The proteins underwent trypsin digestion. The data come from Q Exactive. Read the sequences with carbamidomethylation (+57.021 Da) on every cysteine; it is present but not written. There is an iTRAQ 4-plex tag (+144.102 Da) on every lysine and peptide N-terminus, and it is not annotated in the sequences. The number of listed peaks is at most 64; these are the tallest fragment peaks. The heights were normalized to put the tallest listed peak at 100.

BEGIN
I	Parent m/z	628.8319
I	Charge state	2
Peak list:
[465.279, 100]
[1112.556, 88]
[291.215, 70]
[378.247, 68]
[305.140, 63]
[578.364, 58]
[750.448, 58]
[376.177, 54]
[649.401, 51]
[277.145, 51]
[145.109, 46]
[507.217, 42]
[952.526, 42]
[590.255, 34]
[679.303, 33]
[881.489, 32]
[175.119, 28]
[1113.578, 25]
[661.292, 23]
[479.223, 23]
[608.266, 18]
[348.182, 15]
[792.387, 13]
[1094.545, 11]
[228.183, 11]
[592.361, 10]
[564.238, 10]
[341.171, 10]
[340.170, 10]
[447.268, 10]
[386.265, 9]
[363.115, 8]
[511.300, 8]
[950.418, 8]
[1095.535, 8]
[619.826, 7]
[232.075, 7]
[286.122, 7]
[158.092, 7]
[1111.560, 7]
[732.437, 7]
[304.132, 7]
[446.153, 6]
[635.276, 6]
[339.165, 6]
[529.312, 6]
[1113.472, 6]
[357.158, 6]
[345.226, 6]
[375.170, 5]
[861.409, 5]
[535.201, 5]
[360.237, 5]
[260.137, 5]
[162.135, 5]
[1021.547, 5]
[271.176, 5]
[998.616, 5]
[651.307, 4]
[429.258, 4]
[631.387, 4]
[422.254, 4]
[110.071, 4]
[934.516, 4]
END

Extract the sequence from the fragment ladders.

With a charge of 2+, the precursor at m/z 628.8319 amounts to 1255.649 Da as a neutral molecule.

y ions in order from the C-terminus, measured from water plus a proton (19.018):
y1 291.215: +272.197 = K(+144.10)
y2 378.247: +87.032 = S
y3 465.279: +87.032 = S
y4 578.364: +113.085 = L/I
y5 649.401: +71.037 = A
y6 750.448: +101.047 = T
y7 881.489: +131.041 = M
y8 952.526: +71.037 = A
How far from the last y ion to MH+? 304.13 = C(+57.02) with the terminal +144.10

b series, N-terminal end first, starting from the mass of a proton (1.007):
b1 305.140: +304.133 = C(+57.02) with the terminal +144.10
b2 376.177: +71.037 = A
b3 507.217: +131.040 = M
b4 608.266: +101.049 = T
b5 679.303: +71.037 = A
b6 792.387: +113.084 = L/I
Delta mass, final b ion to full peptide (MH+ minus water): 446.26 = a gap, left open

Assigned peptide CAMTALSSK, theoretical mass 1255.651 Da. Caveat: nothing in these steps tells L from I.

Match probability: 99%
Ions assigned:
465.279,y3
291.215,y1
378.247,y2
305.140,b1
578.364,y4
750.448,y6
376.177,b2
649.401,y5
277.145,a1
145.109,tag ion
507.217,b3
952.526,y8
590.255,b4-H2O
679.303,b5
881.489,y7
661.292,b5-H2O
479.223,a3
608.266,b4
348.182,a2
792.387,b6
447.268,y3-H2O
619.826,prec-H2O++
286.122,AMT-H2O internal
732.437,y6-H2O
304.132,AMT internal
375.170,AMTA internal
861.409,b7-H2O
360.237,y2-H2O
651.307,a5
631.387,y5-H2O
934.516,y8-H2O